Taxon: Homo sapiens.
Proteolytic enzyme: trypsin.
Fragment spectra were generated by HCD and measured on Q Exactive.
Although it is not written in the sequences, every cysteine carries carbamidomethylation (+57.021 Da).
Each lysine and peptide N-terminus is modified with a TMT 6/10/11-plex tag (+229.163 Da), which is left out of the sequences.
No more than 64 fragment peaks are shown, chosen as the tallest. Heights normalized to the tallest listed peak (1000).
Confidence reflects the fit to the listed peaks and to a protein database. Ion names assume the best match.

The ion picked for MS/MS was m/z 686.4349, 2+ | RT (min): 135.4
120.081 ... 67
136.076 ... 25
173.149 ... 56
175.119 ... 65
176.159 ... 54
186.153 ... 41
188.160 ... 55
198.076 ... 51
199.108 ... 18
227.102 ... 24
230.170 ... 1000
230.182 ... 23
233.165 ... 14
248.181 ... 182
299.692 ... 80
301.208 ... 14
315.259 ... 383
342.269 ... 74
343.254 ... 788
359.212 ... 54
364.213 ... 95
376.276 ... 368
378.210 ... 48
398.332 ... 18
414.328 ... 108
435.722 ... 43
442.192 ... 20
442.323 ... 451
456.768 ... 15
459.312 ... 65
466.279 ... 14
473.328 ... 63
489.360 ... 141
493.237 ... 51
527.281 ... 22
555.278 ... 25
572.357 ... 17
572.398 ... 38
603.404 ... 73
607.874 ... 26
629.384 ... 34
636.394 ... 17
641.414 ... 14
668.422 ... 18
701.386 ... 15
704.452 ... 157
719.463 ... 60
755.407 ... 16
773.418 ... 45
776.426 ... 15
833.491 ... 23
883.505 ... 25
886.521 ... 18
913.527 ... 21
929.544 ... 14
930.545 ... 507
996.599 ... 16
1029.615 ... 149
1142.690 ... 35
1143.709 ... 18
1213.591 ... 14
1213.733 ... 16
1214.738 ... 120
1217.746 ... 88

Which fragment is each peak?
{"376.28": "y(1) +K", "489.36": "y(2) +L", "603.40": "y(3) +N", "704.45": "y(4) +T", "833.49": "y(5) +E", "930.55": "y(6) +P", "1029.62": "y(7) +V", "343.25": "b(1) +I", "442.32": "b(2) +V", "668.42": "b(4) +PE", "883.51": "b(6) +TN", "996.60": "b(7) +L", "913.53": "y(6)-NH3", "456.77": "y(6)-H2O(2+)", "315.26": "a(1)", "414.33": "a(2)", "199.11": "internal PE-CO", "227.10": "internal PE", "442.19": "internal PETN", "555.28": "internal PETNL", "230.17": "whole tag"}

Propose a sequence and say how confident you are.
IVPETNLK, probability 99%

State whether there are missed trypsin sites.
The peptide contains none.

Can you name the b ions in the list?
b1, b2, b4, b6 and b7.

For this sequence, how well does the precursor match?
Taking 686.4342 as the calculated m/z, the error equals +1.0 ppm.